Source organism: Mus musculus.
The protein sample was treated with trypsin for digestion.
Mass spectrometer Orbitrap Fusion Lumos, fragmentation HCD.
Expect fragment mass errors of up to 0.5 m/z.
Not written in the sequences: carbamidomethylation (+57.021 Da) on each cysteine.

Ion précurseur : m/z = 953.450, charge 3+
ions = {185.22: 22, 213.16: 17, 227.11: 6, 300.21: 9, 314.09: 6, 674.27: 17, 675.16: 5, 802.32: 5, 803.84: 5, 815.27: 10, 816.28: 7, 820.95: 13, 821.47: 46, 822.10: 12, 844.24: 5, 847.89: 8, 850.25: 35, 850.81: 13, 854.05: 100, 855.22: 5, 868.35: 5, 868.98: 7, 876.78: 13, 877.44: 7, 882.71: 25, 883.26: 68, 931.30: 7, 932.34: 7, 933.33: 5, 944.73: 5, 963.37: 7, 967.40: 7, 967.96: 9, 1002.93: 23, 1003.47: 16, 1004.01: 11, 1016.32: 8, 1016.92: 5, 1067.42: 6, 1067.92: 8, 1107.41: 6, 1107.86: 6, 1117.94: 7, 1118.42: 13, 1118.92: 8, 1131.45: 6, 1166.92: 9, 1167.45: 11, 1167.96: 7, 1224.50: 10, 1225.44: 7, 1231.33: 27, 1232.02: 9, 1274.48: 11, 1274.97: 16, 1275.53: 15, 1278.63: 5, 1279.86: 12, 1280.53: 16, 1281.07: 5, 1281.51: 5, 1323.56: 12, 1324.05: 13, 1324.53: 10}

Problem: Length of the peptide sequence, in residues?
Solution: It has 25 residues.

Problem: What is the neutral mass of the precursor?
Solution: 2857.328 Da, where the mass equals 3 times (m/z − 1.00728).

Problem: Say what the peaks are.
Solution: y6 674.27, y7 802.32, y8 931.30, y10 1131.45, y11 1278.63, y14^2 803.84, y15^2 868.35, y17^2 1016.32, y20^2 1167.45, y21^2 1232.02, y21^3 821.47, y22^2 1280.53, y22^3 854.05, y23^2 1323.56, b2 213.16, b3 300.21, y17-H3PO4^2 967.40, y18-H3PO4^2 1002.93, y19-H3PO4^2 1067.42, y20-H3PO4^2 1117.94, y23-H3PO4^3 850.25, a2 185.22, a11 1224.50, y6 isotope 675.16

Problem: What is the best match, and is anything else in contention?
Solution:
* LVSPETEAS[+79.9663]EESLQFSLEKPTTAER (0.90)
* LVSPETEASEES[+79.9663]LQFSLEKPTTAER (0.05)

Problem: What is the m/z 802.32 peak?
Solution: The identity of the m/z 802.32 peak is y7: the last 7 residues (KPTTAER), charge 1+.

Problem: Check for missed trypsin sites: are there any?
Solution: Missed sites: 0.

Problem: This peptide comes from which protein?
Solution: TP53-binding protein 1 (Tp53bp1, P70399), residues 981 to 1005; it is shared, with other genes numbering 1.